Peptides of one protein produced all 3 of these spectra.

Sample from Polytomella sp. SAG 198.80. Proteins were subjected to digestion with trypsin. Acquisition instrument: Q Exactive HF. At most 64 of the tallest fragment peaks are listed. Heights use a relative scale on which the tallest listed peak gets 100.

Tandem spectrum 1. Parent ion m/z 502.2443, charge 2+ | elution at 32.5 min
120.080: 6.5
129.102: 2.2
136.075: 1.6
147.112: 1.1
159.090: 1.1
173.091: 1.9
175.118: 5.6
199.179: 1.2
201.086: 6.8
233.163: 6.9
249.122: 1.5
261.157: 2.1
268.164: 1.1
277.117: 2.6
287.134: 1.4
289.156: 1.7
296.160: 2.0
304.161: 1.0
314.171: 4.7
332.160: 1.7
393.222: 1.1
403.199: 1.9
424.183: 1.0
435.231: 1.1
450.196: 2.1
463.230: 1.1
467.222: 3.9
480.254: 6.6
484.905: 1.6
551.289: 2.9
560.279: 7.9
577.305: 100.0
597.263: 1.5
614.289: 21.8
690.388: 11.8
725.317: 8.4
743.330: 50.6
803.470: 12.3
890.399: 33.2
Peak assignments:
ion	m/z
y1 +R	175.118
y2 +E	304.161
y3 +Y	467.222
y4 +F	614.289
y5 +E	743.330
y6 +F	890.399
b2 +LF	261.157
y2-NH3	287.134
y3-NH3	450.196
y4-NH3	597.263
y5-H2O	725.317
a2	233.163
internal FE-CO	249.122
internal FE	277.117
internal FEF	424.183
immonium F	120.080
immonium Y	136.075
Best candidate: LFEFYER
How sure: 0.99

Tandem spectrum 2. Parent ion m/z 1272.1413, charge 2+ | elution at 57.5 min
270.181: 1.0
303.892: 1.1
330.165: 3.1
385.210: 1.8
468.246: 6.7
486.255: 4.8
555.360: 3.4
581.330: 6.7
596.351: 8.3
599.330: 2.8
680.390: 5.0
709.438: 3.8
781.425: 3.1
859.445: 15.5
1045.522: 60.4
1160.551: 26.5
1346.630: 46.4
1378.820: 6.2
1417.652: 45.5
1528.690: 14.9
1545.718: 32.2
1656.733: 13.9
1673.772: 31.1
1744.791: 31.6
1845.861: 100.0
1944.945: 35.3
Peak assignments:
ion	m/z
y5	555.360
y8 +GC(cam)S	859.445
y9 +W	1045.522
y10 +D	1160.551
y11 +W	1346.630
y12 +A	1417.652
y13 +Q	1545.718
y14 +Q	1673.772
y16 +TA	1845.861
y17 +V	1944.945
b3 +TID	330.165
b5 +VG	486.255
b6 +L	599.330
y13-NH3	1528.690
y14-NH3	1656.733
b5-H2O	468.246
b6-H2O	581.330
b7-H2O	680.390
internal VGL	270.181
internal IDVG	385.210
Best candidate: TIDVGLVTAQQAWDWGC(cam)SGPILR
How sure: 0.99

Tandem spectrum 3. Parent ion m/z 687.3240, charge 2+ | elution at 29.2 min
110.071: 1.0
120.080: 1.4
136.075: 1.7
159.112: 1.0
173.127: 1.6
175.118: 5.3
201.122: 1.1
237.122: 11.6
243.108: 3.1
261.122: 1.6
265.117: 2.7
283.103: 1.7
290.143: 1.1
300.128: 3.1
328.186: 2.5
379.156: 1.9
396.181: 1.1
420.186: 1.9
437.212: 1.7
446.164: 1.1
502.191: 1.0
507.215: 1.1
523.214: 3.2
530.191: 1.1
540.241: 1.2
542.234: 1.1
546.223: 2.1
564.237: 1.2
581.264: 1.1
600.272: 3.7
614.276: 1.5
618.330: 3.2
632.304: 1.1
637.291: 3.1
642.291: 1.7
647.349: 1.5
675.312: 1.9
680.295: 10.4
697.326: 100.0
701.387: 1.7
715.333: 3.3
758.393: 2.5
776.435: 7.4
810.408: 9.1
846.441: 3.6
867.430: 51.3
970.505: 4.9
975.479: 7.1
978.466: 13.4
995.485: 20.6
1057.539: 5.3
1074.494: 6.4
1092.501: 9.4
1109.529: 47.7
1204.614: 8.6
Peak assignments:
ion	m/z
y1 +R	175.118
y2 +D	290.143
y3 +F	437.212
y4 +Y	600.272
y5 +P	697.326
y6 +I	810.408
y7 +G	867.430
y8 +Q	995.485
y9 +N	1109.529
b2 +TY	265.117
b3 +N	379.156
b4 +Q	507.215
b5 +G	564.237
y3-NH3	420.186
y5-NH3	680.295
y8-NH3	978.466
y9-NH3	1092.501
b5-H2O	546.223
a2	237.122
internal NQ	243.108
internal PY	261.122
internal NQG	300.128
internal PYFD	523.214
immonium F	120.080
immonium Y	136.075
Best candidate: TYNQGIPYFDR
How sure: 0.99

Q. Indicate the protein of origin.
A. NADH dehydrogenase subunit 7 (PPAR00522_LOCUS17331, A0A7S0VKR5, Polytomella parva).

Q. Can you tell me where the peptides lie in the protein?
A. TYNQGIPYFDR (125-135), LFEFYER (207-213), TIDVGLVTAQQAWDWGCSGPILR (269-291).

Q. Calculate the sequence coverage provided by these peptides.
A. Coverage = 41/460 residues = 9%.